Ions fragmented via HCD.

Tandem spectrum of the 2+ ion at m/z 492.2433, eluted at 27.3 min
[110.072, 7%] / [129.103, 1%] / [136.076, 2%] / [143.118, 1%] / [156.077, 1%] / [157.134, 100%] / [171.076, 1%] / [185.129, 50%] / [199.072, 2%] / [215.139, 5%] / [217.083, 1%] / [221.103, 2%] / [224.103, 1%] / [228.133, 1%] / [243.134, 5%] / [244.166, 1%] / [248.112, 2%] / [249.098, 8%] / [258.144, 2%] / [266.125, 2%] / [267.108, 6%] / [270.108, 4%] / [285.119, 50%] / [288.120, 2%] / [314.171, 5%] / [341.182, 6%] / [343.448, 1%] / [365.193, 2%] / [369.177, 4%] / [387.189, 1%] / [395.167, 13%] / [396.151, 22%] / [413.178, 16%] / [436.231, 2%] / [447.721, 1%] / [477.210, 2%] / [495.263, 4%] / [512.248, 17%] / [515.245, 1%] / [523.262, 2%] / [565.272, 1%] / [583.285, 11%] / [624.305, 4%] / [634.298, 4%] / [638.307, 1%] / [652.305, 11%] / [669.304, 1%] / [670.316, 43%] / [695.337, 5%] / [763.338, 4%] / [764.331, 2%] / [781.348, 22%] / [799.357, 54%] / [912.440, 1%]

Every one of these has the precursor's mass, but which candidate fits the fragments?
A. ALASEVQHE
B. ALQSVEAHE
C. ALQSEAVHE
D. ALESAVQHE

Choice D (ALESAVQHE).

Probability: 99%
What each peak is:
ion	m/z
imm. H	110.072
a2	157.134
b2	185.129
int(ES-H2O)	199.072
int(LE-CO)	215.139
int(ES)	217.083
int(VQ)	228.133
int(LE)	243.134
y4-NH3(2+)	248.112
int(SAV)	258.144
int(QH)	266.125
y2-H2O	267.108
int(ESA-H2O)	270.108
y2	285.119
int(ESA)	288.120
b3	314.171
int(VQH)	365.193
int(ESAV)	387.189
y3-H2O	395.167
y3-NH3	396.151
y3	413.178
int(AVQH)	436.231
y8-H2O(2+)	447.721
y4	512.248
y5-H2O	565.272
y5	583.285
y6-H2O	652.305
y6	670.316
y7-H2O	781.348
y7	799.357
y8	912.440